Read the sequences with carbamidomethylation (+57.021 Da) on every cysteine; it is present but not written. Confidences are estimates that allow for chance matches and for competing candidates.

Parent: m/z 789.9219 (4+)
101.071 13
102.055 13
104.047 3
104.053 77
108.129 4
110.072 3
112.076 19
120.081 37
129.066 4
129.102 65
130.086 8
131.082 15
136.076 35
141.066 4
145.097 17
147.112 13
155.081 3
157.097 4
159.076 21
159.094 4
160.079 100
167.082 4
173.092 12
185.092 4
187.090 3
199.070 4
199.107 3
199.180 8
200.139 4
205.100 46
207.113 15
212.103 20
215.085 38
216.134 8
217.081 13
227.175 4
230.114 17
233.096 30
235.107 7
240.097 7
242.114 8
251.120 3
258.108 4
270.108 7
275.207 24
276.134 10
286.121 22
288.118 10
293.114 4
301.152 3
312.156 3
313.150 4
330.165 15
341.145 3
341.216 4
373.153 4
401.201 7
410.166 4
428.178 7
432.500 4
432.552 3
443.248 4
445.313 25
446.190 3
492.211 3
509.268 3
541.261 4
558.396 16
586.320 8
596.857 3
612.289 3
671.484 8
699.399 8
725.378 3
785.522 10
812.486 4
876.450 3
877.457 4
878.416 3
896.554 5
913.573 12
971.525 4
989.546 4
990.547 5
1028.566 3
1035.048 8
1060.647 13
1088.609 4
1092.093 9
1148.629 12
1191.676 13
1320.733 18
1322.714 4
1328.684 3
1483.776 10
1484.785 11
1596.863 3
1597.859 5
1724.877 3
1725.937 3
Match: MTASAASELILSKEQLYEMFQNILGIKK (prob. 99%)
Modifications: none | Matched intensity: 72% | Cleavages seen: 14 of 27 | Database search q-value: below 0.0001 | Protein's organism: Mus musculus | Residues the ladder does not order: M1-T2, A3-L11, S12-Q15, G25-I26
Labelled peaks: imm M (104.05), y_1-H2O+ (129.10), a_2+ (205.10), b_2-H2O+ (215.09), imm F (120.08), imm Y (136.08), b_2+ (233.10), y_4+ (445.31), y_2+ (275.21), b_3-H2O+ (286.12), AS internal (159.08), ASA-H2O internal (212.10), y_11+ (1320.73), ASA internal (230.11), TA-CO internal (145.10), y_5+ (558.40), AS-CO internal (131.08), SEL internal (330.17), SE internal (217.08), imm E (102.06), imm Q (101.07), y_9+ (1060.65), y_10+ (1191.68), y_1+ (147.11), TA internal (173.09), y_8+ (913.57), y_12+ isotope (1484.79), y_7+ (785.52), a_3+ (276.13), ASE internal (288.12), y_12+ (1483.78), y_1-NH3+ (130.09), SK internal (216.13), y_17++ (1035.05), y_6+ (671.48), LI-CO internal (199.18), ASE-H2O internal (270.11), ASEL internal (401.20), EQ-H2O internal (240.10), y_13+ isotope (1597.86), y_8-NH3+ (896.55), EQ internal (258.11), SELI internal (443.25), SE-H2O internal (199.07), AS-H2O internal (141.07), YE internal (293.11), LI internal (227.18), NIL internal (341.22), b_4-H2O+ (373.15), y_13+ (1596.86), ASAA internal (301.15), TA-H2O internal (155.08), SEL-H2O internal (312.16)

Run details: Source organism: Mus musculus. Sample conditions: strain: C57BL/6J; material: hippocampus; time: 7 days after status epilepticus induction. Proteolysis was carried out with trypsin. Spectra from Q Exactive.